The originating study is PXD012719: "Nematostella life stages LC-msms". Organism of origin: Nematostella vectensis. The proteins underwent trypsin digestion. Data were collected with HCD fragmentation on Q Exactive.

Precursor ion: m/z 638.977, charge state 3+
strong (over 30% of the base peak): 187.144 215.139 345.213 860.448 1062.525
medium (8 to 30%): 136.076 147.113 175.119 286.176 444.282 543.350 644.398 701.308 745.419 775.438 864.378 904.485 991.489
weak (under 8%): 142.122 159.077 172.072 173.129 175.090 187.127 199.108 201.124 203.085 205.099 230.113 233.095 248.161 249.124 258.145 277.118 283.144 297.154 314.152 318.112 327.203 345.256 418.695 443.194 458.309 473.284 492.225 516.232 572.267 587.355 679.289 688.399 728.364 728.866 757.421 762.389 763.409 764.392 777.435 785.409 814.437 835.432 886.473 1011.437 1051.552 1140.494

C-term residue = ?
K, that is, lysine.

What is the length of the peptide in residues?
The peptide has 16 residues.

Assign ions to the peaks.
147.113 = y1, 248.161 = y2, 345.213 = y3, 444.282 = y4, 543.350 = y5, 644.398 = y6, 775.438 = y7, 904.485 = y8, 1051.552 = y9, 572.267 = b5, 701.308 = b6, 864.378 = b7, 1011.437 = b8, 1140.494 = b9, 327.203 = y3-H2O, 757.421 = y7-H2O, 886.473 = y8-H2O, 297.154 = b3-NH3, 516.232 = int KEEE, 136.076 = Y immonium

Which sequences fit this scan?
ANKEEEYFEMTVVPTK (99%)

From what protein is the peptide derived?
UspA domain-containing protein (NEMVEDRAFT_v1g242155, A7S1B4), residues 71 to 86.